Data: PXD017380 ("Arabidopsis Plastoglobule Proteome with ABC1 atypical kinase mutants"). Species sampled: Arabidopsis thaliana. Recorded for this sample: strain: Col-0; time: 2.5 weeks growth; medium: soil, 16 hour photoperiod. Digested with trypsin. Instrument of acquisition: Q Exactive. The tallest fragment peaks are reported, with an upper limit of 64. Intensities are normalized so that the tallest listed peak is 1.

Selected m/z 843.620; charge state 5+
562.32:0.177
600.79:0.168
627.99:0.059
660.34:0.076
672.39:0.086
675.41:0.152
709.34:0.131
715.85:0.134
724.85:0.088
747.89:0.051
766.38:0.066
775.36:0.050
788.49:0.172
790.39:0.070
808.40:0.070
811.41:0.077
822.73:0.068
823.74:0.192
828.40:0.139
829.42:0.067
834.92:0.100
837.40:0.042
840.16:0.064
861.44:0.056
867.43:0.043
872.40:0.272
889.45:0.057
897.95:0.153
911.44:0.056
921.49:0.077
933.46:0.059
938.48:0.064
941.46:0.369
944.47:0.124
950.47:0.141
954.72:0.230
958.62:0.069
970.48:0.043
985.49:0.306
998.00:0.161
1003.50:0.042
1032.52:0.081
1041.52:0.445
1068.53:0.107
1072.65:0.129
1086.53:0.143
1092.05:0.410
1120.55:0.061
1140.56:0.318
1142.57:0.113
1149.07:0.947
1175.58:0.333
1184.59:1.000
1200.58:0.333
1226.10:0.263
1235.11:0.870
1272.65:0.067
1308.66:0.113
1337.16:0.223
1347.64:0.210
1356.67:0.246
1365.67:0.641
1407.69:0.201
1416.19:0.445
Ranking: {"ELGVPIVM[+15.9949]HDYLTGGFTANTSLSHYC[+47.9847]RDNGLLLHIHR": "70%", "ELGVPIVMH[+15.9949]DYLTGGFTANTSLSHYC[+47.9847]RDNGLLLHIHR": "10%", "ELGVP[+15.9949]IVMHDYLTGGFTANTSLSHYC[+47.9847]RDNGLLLHIHR": "5%"}
Protein: Ribulose bisphosphate carboxylase large chain (rbcL, O03042)
Protein's organism: Arabidopsis thaliana
Marked peaks under the best match:
562.32:0.177 <y4>
600.79:0.168 <unassigned>
627.99:0.059 <y15 3+>
660.34:0.076 <unassigned>
672.39:0.086 <y11 2+>
675.41:0.152 <y5>
709.34:0.131 <internal PIVM[+15.9949]HD>
715.85:0.134 <unassigned>
724.85:0.088 <unassigned>
747.89:0.051 <y12 2+>
766.38:0.066 <y19 3+>
775.36:0.050 <unassigned>
788.49:0.172 <y6>
790.39:0.070 <unassigned>
808.40:0.070 <unassigned>
811.41:0.077 <unassigned>
822.73:0.068 <unassigned>
823.74:0.192 <y21 3+>
828.40:0.139 <unassigned>
829.42:0.067 <y13 2+>
834.92:0.100 <unassigned>
837.40:0.042 <unassigned>
840.16:0.064 <unassigned>
861.44:0.056 <unassigned>
867.43:0.043 <unassigned>
872.40:0.272 <unassigned>
889.45:0.057 <y14-NH3 2+>
897.95:0.153 <y14 2+>
911.44:0.056 <unassigned>
921.49:0.077 <unassigned>
933.46:0.059 <unassigned>
938.48:0.064 <unassigned>
941.46:0.369 <y15 2+>
944.47:0.124 <y25 3+>
950.47:0.141 <b18-H2O 2+>
954.72:0.230 <unassigned>
958.62:0.069 <unassigned>
970.48:0.043 <unassigned>
985.49:0.306 <unassigned>
998.00:0.161 <y16 2+>
1003.50:0.042 <unassigned>
1032.52:0.081 <y17-H2O 2+>
1041.52:0.445 <y17 2+>
1068.53:0.107 <unassigned>
1072.65:0.129 <y9>
1086.53:0.143 <unassigned>
1092.05:0.410 <y18 2+>
1120.55:0.061 <y29 3+>
1140.56:0.318 <y19-NH3 2+>
1142.57:0.113 <unassigned>
1149.07:0.947 <y19 2+>
1175.58:0.333 <y20-H2O 2+>
1184.59:1.000 <y20 2+>
1200.58:0.333 <unassigned>
1226.10:0.263 <y21-H2O 2+>
1235.11:0.870 <y21 2+>
1272.65:0.067 <unassigned>
1308.66:0.113 <y22 2+>
1337.16:0.223 <y23 2+>
1347.64:0.210 <unassigned>
1356.67:0.246 <y24-H2O 2+>
1365.67:0.641 <y24 2+>
1407.69:0.201 <y25-NH3 2+>
1416.19:0.445 <y25 2+>